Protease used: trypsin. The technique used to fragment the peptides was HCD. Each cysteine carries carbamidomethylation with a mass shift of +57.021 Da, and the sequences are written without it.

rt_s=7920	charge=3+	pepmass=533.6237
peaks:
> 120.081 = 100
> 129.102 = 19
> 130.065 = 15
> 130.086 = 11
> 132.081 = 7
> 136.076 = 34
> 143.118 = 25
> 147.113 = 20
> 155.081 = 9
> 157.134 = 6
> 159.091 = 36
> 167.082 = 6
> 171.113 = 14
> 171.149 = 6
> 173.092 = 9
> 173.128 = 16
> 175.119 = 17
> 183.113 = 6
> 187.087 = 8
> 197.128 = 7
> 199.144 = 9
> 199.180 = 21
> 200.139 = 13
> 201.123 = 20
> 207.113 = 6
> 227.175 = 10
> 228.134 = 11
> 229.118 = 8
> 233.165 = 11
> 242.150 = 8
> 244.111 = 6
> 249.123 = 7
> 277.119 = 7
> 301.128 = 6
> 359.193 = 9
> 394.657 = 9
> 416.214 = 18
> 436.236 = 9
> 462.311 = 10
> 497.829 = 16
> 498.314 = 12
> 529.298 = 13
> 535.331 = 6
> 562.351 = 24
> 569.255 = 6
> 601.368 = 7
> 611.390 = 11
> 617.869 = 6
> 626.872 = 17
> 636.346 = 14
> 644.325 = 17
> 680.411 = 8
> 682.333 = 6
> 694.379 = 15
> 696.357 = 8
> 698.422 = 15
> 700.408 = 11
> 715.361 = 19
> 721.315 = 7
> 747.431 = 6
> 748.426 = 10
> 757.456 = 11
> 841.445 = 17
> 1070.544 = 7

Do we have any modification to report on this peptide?
No, none to report.

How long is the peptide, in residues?
The peptide is 14 residues long.

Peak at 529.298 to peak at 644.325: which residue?
Observed difference: 115.027. Matching residue: aspartate (D). Residue mass: 115.027.

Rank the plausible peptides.
ERLVLSWADLGPDK
Confidence in the match: almost certain

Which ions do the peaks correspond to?
147.11 y1+ +K; 359.19 y3+ +PD; 416.21 y4+ +G; 529.30 y5+ +L; 644.33 y6+ +D; 715.36 y7+ +A; 611.39 b5+; 698.42 b6+ +S; 129.10 y1-H2O+; 130.09 y1-NH3+; 680.41 b6-H2O+; 159.09 imm. W

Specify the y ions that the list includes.
y1, y3, y4, y5, y6 and y7.

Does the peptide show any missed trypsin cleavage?
Count: 1. Location: after R2.

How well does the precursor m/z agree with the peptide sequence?
m/z calculated: 533.6227. Resulting error: +1.8 ppm.

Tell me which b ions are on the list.
b5 and b6.